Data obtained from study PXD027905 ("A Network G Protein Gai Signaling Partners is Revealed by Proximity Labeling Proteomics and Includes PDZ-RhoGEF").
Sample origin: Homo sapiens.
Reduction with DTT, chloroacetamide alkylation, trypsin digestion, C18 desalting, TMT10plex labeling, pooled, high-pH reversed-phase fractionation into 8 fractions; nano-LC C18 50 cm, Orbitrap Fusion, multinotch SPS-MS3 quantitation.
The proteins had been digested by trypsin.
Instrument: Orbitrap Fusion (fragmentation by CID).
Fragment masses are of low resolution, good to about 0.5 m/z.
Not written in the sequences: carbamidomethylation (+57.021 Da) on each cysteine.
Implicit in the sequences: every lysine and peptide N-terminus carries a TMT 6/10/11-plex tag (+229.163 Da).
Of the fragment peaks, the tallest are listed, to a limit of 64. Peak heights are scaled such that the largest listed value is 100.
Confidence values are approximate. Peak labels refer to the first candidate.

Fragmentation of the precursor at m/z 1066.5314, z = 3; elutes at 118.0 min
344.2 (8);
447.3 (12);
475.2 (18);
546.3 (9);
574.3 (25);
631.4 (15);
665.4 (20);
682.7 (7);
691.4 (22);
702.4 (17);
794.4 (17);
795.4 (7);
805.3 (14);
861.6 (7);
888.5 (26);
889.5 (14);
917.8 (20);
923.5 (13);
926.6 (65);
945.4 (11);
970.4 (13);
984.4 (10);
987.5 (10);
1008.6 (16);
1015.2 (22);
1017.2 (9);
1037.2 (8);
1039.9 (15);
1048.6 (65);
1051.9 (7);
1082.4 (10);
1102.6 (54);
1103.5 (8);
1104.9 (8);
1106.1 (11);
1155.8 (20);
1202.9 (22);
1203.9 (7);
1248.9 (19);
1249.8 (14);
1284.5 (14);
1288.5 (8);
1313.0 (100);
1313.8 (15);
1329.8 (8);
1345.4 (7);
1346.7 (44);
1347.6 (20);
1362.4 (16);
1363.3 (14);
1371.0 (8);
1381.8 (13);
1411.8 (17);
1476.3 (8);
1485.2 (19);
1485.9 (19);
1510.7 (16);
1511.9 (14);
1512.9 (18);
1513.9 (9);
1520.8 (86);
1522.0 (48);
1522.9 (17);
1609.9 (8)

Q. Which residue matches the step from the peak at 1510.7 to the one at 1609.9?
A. The gap comes to 99.2. The residue that fits is valine (V), residue mass 99.1.

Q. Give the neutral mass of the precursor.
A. The neutral mass is 3196.572 Da, from (m/z − 1.00728) × 3.

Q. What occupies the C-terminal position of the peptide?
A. Lysine (K)

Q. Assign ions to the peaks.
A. y19++ = 1313.0, y13++ = 1048.6, y11++ = 926.6, b9 = 1102.6, b11 = 1346.7, b7 = 888.5, b3 = 574.3, y7++ = 691.4, b18++ = 1202.9, y15++ = 1155.8, y3 = 665.4, b11 M+1 = 1347.6, y17++ = 1248.9, b2 = 475.2, b5 = 702.4, y4 = 794.4, b21++ = 1411.8, y20++ = 1362.4, y8 = 1510.7, b4 = 631.4, y18++ = 1284.5, b7 M+1 = 889.5, y8 M+1 = 1511.9, y7 = 1381.8, y5 = 923.5, a2 = 447.3, y14++ = 1106.1, y12++ = 984.4, b8 = 987.5, a3 = 546.3, b1 = 344.2, y9 = 1609.9, b9 M+1 = 1103.5, y4 M+1 = 795.4

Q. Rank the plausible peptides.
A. NMVGAGEVDEDLEVETKEECEK
Conf.: high

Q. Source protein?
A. Splicing factor 45 (RBM17, Q96I25), residues 311 to 332.

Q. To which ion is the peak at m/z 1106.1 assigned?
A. m/z: 1106.1 | Ion: y14++ | Description: the last 14 residues (DEDLEVETKEECEK), charge 2+

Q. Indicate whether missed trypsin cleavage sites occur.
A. The peptide has 1, after K17.